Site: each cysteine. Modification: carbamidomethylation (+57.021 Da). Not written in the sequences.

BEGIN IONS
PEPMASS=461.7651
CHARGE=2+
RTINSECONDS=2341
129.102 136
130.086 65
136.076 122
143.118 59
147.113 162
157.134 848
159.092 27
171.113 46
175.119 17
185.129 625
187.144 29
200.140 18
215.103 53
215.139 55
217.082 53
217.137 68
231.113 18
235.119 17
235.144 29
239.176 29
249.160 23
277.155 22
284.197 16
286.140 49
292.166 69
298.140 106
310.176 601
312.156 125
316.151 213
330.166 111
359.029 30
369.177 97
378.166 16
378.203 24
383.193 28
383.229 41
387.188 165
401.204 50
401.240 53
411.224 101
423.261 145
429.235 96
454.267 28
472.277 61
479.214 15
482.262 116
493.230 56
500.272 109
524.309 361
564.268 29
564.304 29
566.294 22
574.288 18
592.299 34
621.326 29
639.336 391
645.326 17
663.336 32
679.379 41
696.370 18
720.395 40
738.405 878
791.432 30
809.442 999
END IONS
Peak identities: 147.113 is y1+; 310.176 is y2+; 423.261 is y3+; 524.309 is y4+; 639.336 is y5+; 738.405 is y6+; 809.442 is y7+; 185.129 is b2+; 284.197 is b3+; 500.272 is b5+; 129.102 is y1-H2O+; 130.086 is y1-NH3+; 292.166 is y2-H2O+; 621.326 is y5-H2O+; 720.395 is y6-H2O+; 791.432 is y7-H2O+; 482.262 is b5-H2O+; 157.134 is a2+; 472.277 is a5+; 143.118 is internal AV-CO; 171.113 is internal AV; 187.144 is internal TL-CO; 215.103 is internal VD; 215.139 is internal TL; 217.082 is internal DT; 249.160 is internal LY-CO; 277.155 is internal LY; 286.140 is internal AVD; 298.140 is internal VDT-H2O; 312.156 is internal DTL-H2O; 316.151 is internal VDT; 330.166 is internal DTL; 378.203 is internal TLY; 387.188 is internal AVDT; 429.235 is internal VDTL; 493.230 is internal DTLY; 136.076 is immonium Y
Best match: IAVDTLYK (firm)
Mods: none
Elemental formula: C43H71N9O13
Precursor mass error: -1.6 ppm
Share of listed intensity explained: 88%
Bonds covered: 7 of 7
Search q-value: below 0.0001
From protein: Curved DNA-binding protein CbpA (cbpA, A0AA86AMX5)
Residues: 226-233
Observed mass: 921.516 Da

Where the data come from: The study's record names Sulfurospirillum multivorans and Sulfurospirillum cavolei NBRC 109482. Cells lysed by bead mill; crude extract run briefly into SDS gel, band excised, reduced, alkylated, trypsin digested, ZipTip desalted; nano-LC C18 90 min gradient, Orbitrap Fusion DDA with HCD. The sample: material: cells; extract: crude extract, short SDS gel cleanup. Cleaved with trypsin. The peptide ions were fragmented by HCD; the mass spectrometer was Orbitrap Fusion.